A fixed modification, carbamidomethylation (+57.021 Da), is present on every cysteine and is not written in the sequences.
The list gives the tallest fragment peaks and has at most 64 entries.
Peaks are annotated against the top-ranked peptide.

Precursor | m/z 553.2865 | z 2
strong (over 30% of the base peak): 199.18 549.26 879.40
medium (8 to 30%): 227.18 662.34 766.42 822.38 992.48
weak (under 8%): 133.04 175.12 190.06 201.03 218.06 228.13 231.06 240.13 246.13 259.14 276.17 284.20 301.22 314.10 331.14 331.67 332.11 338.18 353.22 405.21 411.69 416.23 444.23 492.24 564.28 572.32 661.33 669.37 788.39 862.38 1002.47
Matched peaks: y1 +R 175.12 | y2 +T 276.17 | y3 +E 405.21 | y4 +S 492.24 | y5 +G 549.26 | y6 +L 662.34 | y7 +C 822.38 | y7^2+ 411.69 | y8 +G 879.40 | y9 +L 992.48 | b2 +LL 227.18 | b3 +G 284.20 | b4 +C 444.23 | y2-NH3 259.14 | y8-NH3 862.38 | a2 199.18 | a4 416.23 | int. GC-CO 190.06 | int. GC 218.06 | C(cam) immonium 133.04
Call: LLGCLGSETR (very high)
PTMs: only the fixed ones; Monoisotopic mass: 1104.5597 Da; Bond coverage: 9 of 9

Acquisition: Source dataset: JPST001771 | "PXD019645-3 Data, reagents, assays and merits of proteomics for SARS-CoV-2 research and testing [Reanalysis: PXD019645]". Sample details: material: cells. Proteolysis was carried out with trypsin. Acquired on Orbitrap Fusion Lumos.